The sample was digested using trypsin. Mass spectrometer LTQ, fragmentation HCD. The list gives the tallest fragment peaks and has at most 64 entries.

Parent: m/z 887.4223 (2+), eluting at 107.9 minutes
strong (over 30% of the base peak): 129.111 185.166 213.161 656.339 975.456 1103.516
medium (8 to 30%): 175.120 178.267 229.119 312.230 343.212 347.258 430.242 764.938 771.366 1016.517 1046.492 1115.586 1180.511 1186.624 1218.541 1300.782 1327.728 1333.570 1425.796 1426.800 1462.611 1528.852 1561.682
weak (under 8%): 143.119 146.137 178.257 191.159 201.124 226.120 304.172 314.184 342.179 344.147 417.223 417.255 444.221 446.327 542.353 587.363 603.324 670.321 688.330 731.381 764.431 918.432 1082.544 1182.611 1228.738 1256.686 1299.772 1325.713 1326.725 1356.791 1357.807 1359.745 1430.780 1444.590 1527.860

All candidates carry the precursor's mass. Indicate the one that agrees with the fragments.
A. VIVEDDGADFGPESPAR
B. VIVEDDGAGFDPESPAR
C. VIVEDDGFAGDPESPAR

Final answer: B, VIVEDDGAGFDPESPAR. b and y ions matched to peaks: 13 for A, 15 for B and 13 for C.

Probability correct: 0.99
What each peak is:
y(6): 656.339
b(2): 213.161
y(9): 975.456
a(2): 185.166
y(11): 1103.516
y(13): 1333.570
y(14): 1462.611
y(12): 1218.541
y(4): 430.242
y(15): 1561.682
y(7): 771.366
y(1): 175.120
b(3): 312.230
y(10): 1046.492
y(3): 343.212
int(VE): 229.119
y(8): 918.432
int(VED): 344.147
int(VE-CO): 201.124
y(14)-H2O: 1444.590